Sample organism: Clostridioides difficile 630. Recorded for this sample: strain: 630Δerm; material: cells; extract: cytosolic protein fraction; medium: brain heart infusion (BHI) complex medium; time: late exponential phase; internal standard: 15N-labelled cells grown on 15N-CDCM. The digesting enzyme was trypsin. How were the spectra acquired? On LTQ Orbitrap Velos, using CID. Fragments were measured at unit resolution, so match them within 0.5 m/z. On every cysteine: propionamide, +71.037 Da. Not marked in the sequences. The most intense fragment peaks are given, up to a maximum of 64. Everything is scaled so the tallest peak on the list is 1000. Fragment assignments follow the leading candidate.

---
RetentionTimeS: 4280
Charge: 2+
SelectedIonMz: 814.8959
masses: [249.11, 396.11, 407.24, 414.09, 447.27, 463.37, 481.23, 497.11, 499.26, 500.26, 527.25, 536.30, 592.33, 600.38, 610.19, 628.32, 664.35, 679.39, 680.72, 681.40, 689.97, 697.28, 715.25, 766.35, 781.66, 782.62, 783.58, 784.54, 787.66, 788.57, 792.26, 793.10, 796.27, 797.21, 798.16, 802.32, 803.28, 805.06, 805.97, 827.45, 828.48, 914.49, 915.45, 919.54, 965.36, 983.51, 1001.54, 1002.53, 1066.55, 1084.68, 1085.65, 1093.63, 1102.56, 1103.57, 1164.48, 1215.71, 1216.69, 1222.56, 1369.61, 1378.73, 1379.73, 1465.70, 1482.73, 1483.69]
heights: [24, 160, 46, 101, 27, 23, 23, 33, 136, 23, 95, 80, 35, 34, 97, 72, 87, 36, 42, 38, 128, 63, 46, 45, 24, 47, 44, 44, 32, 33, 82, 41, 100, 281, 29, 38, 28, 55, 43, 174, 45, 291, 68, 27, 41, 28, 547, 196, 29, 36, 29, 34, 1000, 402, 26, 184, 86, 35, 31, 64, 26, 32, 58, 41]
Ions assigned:
407.24,y_3 +FLK
536.30,y_4 +E
664.35,y_5 +Q
827.45,y_6 +Y
914.49,y_7 +S
1001.54,y_8 +S
1102.56,y_9 +T
1215.71,y_10 +I
1378.73,y_11 +Y
689.97,y_11^2
414.09,b_3 +YSY
527.25,b_4 +I
628.32,b_5 +T
715.25,b_6 +S
802.32,b_7 +S
965.36,b_8 +Y
1093.63,b_9 +Q
1222.56,b_10 +E
1369.61,b_11 +F
1482.73,b_12 +L
983.51,y_8-H2O
1084.68,y_9-H2O
396.11,b_3-H2O
610.19,b_5-H2O
697.28,b_6-H2O
499.26,a_4
600.38,a_5
828.48,y_6 iso1
915.45,y_7 iso1
1002.53,y_8 iso1
1085.65,y_9-H2O iso1
1103.57,y_9 iso1
1216.69,y_10 iso1
1379.73,y_11 iso1
1483.69,b_12 iso1
Rank 1: YSYITSSYQEFLK, probability 99%
Formula: C77H109N15O24 | Calculated monoisotopic mass: 1627.7770 Da | Share of listed intensity explained: 77% | Backbone bonds with an ion: 11 of 12 | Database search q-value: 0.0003 | Source protein: Alpha-mannosidase (CD630_30120, Q184K1) | Location: 240-252 | Protein's organism: Clostridioides difficile | Precursor neutral mass: 1627.777 Da | Residues the ladder does not order: Y1-S2